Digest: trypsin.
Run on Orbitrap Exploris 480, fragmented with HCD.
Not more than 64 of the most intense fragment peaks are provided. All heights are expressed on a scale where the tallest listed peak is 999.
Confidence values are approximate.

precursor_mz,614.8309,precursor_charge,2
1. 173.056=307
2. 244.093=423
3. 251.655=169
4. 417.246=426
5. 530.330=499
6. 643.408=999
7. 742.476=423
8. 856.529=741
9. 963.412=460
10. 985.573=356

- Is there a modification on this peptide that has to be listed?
  Negative.

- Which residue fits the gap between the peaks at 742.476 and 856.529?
  Gap: 114.053 | Match: asparagine (N) | Residue mass: 114.043

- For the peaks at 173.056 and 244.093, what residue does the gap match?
  Observed difference: 71.037. Matching residue: alanine (A). Residue mass: 71.037.

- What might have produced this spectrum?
  DGAENVLILER
Confidence: firm
Runners-up: nothing close

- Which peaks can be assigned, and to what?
  y(5): 643.408
y(7): 856.529
y(4): 530.330
y(3): 417.246
y(6): 742.476
b(3): 244.093
y(8): 985.573
b(2): 173.056

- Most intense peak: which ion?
  Ion: y(5). m/z: 643.408. Corresponds to the last 5 residues (LILER), charge 1+.

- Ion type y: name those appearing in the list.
  y3, y4, y5, y6, y7 and y8.

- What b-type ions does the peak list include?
  b2 and b3.

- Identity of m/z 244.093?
  Identity of m/z 244.093: b(3) - the first 3 residues (DGA), charge 1+.